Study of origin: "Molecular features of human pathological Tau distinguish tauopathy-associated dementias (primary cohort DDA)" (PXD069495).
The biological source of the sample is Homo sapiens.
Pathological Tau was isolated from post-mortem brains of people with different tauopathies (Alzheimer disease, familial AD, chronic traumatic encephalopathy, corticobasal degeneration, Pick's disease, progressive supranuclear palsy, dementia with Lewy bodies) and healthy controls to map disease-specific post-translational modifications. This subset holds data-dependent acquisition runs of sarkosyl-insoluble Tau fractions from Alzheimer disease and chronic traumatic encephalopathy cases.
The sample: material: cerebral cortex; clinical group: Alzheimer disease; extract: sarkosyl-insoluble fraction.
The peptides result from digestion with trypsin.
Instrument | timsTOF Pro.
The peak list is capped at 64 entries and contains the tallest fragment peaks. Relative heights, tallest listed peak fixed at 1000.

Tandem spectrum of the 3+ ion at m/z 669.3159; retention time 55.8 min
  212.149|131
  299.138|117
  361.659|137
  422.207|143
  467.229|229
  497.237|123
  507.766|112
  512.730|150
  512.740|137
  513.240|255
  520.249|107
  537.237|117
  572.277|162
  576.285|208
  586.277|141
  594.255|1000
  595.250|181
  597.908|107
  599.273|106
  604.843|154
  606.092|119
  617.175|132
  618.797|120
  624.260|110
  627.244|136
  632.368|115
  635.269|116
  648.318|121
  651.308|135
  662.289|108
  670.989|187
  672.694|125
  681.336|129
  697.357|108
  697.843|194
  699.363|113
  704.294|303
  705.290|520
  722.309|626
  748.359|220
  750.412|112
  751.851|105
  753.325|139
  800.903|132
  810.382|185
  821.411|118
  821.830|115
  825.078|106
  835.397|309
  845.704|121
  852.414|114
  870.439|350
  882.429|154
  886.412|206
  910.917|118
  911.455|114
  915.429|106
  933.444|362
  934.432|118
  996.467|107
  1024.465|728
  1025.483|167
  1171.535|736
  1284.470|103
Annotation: 422.207 is y3 +C[Propionamide]TK | 537.237 is y4 +D | 594.255 is y5 +G | 722.309 is y6 +Q | 361.659 is y6(2+) | 835.397 is y7 +L | 681.336 is b5 | 810.382 is b6 +E | 1024.465 is b8 +VD | 512.740 is b8(2+) | 1171.535 is b9 +F | 586.277 is b9(2+) | 704.294 is y6-H2O | 705.290 is y6-NH3 | 697.843 is b11-H2O(2+) | 299.138 is a2
Assignment: YYRPTEVDFLQGDC[Propionamide]TK (99%)
Elemental formula: C89H132N22O29S
Calculated monoisotopic mass: 2004.9251 Da
Error: +0.4 ppm
Explained intensity: 44%
Backbone bonds with an ion: 8 of 15
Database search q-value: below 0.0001
Neutral mass: 2004.926 Da
Residues whose order the peaks leave open: Y1-T5, V7-D8, C14-K16